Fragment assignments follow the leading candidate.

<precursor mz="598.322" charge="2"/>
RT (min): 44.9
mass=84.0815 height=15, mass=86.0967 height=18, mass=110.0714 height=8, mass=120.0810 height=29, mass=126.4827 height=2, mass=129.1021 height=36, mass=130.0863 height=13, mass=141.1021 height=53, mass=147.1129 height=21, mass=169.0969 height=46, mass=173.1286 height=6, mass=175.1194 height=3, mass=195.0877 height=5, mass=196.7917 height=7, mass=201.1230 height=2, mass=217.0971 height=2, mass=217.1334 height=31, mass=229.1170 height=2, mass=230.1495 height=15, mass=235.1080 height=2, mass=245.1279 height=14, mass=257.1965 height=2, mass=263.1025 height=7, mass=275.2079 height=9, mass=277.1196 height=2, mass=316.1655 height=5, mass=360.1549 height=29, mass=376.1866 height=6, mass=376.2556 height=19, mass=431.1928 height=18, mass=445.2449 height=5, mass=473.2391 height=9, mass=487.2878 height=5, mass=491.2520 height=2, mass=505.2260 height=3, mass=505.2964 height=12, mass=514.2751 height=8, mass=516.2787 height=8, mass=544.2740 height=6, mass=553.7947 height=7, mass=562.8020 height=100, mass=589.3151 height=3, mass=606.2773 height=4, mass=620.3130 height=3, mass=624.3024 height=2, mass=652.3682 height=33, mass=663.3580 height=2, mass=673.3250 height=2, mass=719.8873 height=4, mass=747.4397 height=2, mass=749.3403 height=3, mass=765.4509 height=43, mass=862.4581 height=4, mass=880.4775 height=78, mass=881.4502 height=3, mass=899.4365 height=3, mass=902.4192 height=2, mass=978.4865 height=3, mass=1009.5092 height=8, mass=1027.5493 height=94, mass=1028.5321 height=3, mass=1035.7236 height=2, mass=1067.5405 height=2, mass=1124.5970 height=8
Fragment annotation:
147.11,y(1)+
275.21,y(2)+
376.26,y(3)+
505.30,y(4)+
652.37,y(5)+
765.45,y(6)+
880.48,y(7)+
1027.55,y(8)+
514.28,y(8)++
1124.60,y(9)+
562.80,y(9)++
169.10,b(2)+
316.17,b(3)+
431.19,b(4)+
544.27,b(5)+
129.10,y(1)-H2O+
130.09,y(1)-NH3+
257.20,y(2)-H2O+
487.29,y(4)-H2O+
747.44,y(6)-H2O+
862.46,y(7)-H2O+
553.79,y(9)-H2O++
141.10,a(2)+
516.28,a(5)+
589.32,precursor-H2O++
201.12,DL-CO internal
217.13,PF-CO internal
229.12,DL internal
230.15,TK internal
235.11,FD-CO internal
245.13,PF internal
263.10,FD internal
277.12,FE internal
360.15,PFD internal
376.19,FDL internal
473.24,PFDL internal
491.25,LFET internal
505.23,DLFE internal
84.08,Imm-K-NH3
86.10,Imm-L/I
120.08,Imm-F
Top hit: APFDLFETKK
Chance of being right: 99%
Elemental formula: C57H86N12O16
Theoretical neutral mass: 1194.6285 Da
Matched intensity: 91%
Measured neutral mass: 1194.629 Da
Order taken from the database: none

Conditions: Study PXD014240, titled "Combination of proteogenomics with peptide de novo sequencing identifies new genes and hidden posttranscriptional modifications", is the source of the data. Origin (species): Sordaria macrospora. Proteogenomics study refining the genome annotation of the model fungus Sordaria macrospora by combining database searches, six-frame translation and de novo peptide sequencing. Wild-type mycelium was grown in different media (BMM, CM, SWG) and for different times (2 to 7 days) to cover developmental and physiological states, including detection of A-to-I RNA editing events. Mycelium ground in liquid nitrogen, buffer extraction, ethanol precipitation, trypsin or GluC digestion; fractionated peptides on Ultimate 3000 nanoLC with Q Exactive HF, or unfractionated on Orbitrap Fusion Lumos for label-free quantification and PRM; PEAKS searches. Recorded for this sample: strain: R19027 (wild type); genotype: wild type; genome: PRJNA391581; material: mycelium; time: 7 days; medium: BMM liquid medium; method: trypsin digestion, pH 8. Digested with trypsin.